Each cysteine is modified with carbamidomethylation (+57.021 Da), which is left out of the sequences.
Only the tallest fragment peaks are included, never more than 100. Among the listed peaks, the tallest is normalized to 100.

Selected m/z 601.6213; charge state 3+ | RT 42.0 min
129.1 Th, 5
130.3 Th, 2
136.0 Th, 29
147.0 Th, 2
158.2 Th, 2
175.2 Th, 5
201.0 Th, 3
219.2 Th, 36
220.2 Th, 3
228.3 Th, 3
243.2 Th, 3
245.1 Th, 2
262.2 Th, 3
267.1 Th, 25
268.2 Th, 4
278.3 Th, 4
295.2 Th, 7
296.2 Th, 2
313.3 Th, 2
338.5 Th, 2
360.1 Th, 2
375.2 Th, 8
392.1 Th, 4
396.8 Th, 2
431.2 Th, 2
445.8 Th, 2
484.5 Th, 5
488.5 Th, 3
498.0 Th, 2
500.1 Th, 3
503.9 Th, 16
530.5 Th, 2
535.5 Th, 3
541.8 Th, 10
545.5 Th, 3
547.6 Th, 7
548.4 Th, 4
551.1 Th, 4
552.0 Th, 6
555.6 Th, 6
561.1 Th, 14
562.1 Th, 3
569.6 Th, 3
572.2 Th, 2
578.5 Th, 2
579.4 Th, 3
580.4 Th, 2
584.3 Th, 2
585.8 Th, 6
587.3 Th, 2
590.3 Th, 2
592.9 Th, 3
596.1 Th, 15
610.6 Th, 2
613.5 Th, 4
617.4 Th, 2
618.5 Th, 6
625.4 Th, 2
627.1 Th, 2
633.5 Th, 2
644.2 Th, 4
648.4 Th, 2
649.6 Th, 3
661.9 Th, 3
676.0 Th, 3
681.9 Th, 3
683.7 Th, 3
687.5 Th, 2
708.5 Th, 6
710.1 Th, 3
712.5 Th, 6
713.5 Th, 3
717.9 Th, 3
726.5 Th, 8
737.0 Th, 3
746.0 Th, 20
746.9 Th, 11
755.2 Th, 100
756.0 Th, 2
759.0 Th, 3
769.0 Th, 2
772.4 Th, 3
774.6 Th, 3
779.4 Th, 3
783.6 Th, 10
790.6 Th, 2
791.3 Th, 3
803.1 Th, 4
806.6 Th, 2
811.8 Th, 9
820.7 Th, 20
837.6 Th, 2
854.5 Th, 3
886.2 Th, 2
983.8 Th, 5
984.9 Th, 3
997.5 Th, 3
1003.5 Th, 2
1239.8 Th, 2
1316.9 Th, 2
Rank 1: YMGTN(+0.98)DHSIASHLVTR
Assignment confidence: 0.95
Modifications: deamidation on N5; Chemical formula: C76H119N23O26S; Calculated monoisotopic mass: 1801.8417 Da; Error: +0.2 ppm; Bond coverage: 11 of 15; Residues the ladder does not order: H7-I9, S11-H12, V14-T15
Ion assignments: y1 at 175.2; a2 at 267.1; b2 at 295.2; y3 at 375.2; y4 at 488.5; y14³⁺ at 503.9; y10²⁺ at 561.1; prec-H2O³⁺ at 596.1; y11²⁺ at 618.5; y12²⁺ at 676.0; y6 at 712.5; y6 isotope at 713.5; y13²⁺ at 726.5; y14-H2O²⁺ at 746.0; y14²⁺ at 755.2; y7 at 783.6; y15-H2O²⁺ or y15-NH3²⁺ at 811.8; y15²⁺ at 820.7

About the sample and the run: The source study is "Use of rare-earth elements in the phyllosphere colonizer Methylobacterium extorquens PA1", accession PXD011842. This one is from Methylorubrum extorquens PA1. Recorded for this sample: strain: PA1; material: bacterial cells. Digestion protease: trypsin. Fragmentation was carried out by HCD, with Orbitrap Fusion as the instrument. Fragment m/z values are accurate only to about 0.5.